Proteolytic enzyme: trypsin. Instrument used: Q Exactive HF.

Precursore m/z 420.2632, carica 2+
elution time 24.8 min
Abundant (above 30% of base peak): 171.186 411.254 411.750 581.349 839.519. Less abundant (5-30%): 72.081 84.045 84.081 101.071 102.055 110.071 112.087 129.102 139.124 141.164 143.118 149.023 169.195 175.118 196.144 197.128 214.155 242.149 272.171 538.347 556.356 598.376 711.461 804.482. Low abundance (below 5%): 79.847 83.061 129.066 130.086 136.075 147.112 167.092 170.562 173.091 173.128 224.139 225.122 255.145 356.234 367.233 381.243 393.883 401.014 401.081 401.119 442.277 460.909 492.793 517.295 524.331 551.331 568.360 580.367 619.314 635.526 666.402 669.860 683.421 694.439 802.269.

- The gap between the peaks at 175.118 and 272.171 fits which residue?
  The peaks are 97.053 apart, matching proline (P) with residue mass 97.053.

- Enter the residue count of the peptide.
  Peptide length = 7 residues.

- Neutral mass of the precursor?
  838.512 Da, i.e. (m/z − 1.00728) × 2.

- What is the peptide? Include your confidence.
  QLGIRPR
Match confidence: probable
Could also be: n/a

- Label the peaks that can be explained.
  84.045 (Q-NH3 immonium), 101.071 (a1), 112.087 (R-NH3 immonium), 175.118 (y1), 214.155 (a2), 224.139 (b2-H2O), 225.122 (b2-NH3), 242.149 (b2), 255.145 (y2-NH3), 272.171 (y2), 356.234 (y6++), 411.254 (prec-H2O++), 411.750 (prec-NH3++), 524.331 (y4-NH3), 551.331 (b5-NH3), 568.360 (b5), 581.349 (y5-NH3), 598.376 (y5), 694.439 (y6-NH3), 711.461 (y6), 839.519 (prec)

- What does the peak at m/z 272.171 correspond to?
  The signal at m/z 272.171 is annotated y2: the last 2 residues (PR), charge 1+.

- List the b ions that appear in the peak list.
  b2 and b5.

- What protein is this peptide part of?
  Putative heat shock protein (G4V8X9), residues 346 to 352.